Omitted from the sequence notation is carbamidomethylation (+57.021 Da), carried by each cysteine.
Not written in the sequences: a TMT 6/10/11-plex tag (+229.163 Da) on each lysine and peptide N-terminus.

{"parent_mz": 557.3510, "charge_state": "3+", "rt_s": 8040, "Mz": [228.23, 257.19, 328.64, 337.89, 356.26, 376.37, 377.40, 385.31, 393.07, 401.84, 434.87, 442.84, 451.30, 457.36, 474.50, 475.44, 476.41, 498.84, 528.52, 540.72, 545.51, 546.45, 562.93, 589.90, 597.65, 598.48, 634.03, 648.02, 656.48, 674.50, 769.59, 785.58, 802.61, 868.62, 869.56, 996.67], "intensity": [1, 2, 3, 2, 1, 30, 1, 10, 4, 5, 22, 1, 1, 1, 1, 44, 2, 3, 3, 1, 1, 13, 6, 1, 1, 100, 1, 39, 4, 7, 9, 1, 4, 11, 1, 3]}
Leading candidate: NAIQIVQQAVK
How sure: very strong
Modified residues: only the fixed ones
Elemental formula: C69[13C]8H134N18[15N]2O20
Theoretical neutral mass: 1669.0292 Da
Precursor error: +1.2 ppm
Intensity explained: 88%
Backbone bonds with an ion: 6 of 10
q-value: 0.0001
Source protein: Kinesin-like protein KIF14 (KIF14, Q15058)
Fragment annotation: [(598.48, "b9^2"), (475.44, "y2"), (648.02, "b10^2"), (376.37, "y1"), (434.87, "b6^2"), (546.45, "y3"), (868.62, "b6"), (385.31, "b5^2"), (769.59, "b5"), (674.50, "y4"), (401.84, "y5^2"), (802.61, "y5"), (996.67, "b7"), (476.41, "y2+i"), (377.40, "y1+i"), (869.56, "b6+i")]

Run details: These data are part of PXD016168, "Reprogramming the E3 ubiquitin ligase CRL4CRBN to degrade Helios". Sample from Homo sapiens. The sample: run type: fraction series; strain: Jurkat; material: cells; health: T-cell acute lymphoblastic leukemia cell line; time: 4 hours; tmt channels: vehicle (DMSO) x3, ALV1 1 µM, ALV2 1 µM; fraction: 17. Proteins were proteolysed with trypsin. Instrument: Orbitrap Fusion Lumos; fragmentation: CID. MS2 resolution: low (0.5 m/z tolerance).